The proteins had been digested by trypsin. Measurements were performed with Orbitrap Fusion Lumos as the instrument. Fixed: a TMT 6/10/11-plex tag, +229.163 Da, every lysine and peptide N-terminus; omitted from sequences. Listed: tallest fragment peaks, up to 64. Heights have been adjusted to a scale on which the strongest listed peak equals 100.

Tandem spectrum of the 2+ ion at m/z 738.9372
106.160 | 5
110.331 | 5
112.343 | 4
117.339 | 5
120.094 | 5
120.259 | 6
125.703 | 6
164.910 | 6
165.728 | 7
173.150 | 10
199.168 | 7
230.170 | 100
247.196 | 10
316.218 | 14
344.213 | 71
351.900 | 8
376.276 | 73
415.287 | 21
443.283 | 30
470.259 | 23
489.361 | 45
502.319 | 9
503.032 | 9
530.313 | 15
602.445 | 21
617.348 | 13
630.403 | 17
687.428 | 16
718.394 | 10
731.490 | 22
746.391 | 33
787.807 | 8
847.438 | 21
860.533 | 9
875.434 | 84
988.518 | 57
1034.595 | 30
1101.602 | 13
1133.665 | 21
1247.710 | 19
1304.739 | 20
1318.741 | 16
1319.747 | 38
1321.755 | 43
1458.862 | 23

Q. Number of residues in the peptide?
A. Number of residues: 9.

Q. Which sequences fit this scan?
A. NVSSEEILK
Match confidence: high, 99%

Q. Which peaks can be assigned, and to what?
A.
m/z 376.28: y1
m/z 489.36: y2
m/z 602.45: y3
m/z 731.49: y4
m/z 860.53: y5
m/z 1034.60: y7
m/z 1133.67: y8
m/z 344.21: b1
m/z 443.28: b2
m/z 530.31: b3
m/z 617.35: b4
m/z 746.39: b5
m/z 875.43: b6
m/z 988.52: b7
m/z 1101.60: b8
m/z 316.22: a1
m/z 415.29: a2
m/z 502.32: a3
m/z 718.39: a5
m/z 847.44: a6
m/z 230.17: cleaved tag

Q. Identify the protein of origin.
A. RNA polymerase I subunit E (POLR1E, A0A8P0SRY9), residues 341 to 349.

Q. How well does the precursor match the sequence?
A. With a calculated m/z of 738.9373, the error comes to -0.2 ppm.

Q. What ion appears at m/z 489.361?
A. Peak m/z 489.361 -> y2: the last 2 residues (LK), charge 1+.